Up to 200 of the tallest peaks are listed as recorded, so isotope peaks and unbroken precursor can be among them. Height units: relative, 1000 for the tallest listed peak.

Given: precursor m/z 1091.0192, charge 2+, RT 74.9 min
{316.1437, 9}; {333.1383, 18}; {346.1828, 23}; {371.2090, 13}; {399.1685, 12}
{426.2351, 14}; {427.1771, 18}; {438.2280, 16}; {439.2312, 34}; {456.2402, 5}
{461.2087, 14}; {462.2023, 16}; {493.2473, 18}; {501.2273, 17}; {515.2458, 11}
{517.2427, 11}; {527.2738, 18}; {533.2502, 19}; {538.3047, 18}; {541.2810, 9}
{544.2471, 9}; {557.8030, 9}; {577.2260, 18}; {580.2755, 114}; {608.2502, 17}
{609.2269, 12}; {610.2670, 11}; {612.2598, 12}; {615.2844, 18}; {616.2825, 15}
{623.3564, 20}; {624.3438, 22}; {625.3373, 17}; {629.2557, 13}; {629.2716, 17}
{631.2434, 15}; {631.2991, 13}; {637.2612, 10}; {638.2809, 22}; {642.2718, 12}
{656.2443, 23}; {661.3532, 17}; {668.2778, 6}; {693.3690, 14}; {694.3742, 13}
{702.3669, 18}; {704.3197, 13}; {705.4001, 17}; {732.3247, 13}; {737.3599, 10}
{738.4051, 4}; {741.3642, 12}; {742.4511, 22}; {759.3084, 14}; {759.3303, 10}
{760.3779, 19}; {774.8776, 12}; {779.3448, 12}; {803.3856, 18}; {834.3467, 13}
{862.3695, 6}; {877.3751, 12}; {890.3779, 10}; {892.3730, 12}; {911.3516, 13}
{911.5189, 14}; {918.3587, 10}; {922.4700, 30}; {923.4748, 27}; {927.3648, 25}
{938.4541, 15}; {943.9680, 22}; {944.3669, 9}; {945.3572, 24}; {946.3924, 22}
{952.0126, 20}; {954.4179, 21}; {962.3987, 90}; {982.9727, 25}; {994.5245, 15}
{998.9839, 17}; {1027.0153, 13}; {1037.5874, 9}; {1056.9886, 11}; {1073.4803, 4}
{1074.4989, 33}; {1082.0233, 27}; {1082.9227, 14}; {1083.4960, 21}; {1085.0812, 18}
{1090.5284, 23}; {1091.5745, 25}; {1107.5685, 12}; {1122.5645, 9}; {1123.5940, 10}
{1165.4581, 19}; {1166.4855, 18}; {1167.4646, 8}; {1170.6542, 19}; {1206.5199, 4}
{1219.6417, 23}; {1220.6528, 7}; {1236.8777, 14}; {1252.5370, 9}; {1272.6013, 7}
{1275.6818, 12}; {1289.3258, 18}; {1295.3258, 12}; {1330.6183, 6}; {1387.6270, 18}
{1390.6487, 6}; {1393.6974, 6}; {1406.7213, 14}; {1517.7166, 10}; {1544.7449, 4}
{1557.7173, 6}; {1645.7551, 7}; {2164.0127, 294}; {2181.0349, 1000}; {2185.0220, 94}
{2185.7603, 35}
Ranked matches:
1. QWFGQEDAPSLQTLSFNGR	90%
Mods: none
Explained intensity: 43%
Cleavages seen: 7 of 18
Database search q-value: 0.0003
From protein: Type IX secretion system membrane protein PorP/SprF (Fjoh_1677, A5FJB8)
Location: 58-76
Stretches of unproven order: Q1-A8, P9-L11, N17-R19
Matched peaks: 346.1828 y(3); 493.2473 y(4); 501.2273 b(4)-H2O; 580.2755 y(5); 693.3690 y(6); 759.3084 b(6)-NH3; 922.4700 y(8); 923.4748 y(8) 13C; 962.3987 b(8); 1082.0233 p-H2O(2+); 1219.6417 y(11); 1220.6528 y(11) 13C; 1387.6270 b(12); 1517.7166 y(14)-NH3; 2181.0349 p

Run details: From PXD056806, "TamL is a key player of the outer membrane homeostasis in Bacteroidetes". organism=Flavobacterium johnsoniae. Recorded for this sample: medium: CYE medium. Protein digestion was performed with trypsin. Acquisition was done on timsTOF Pro.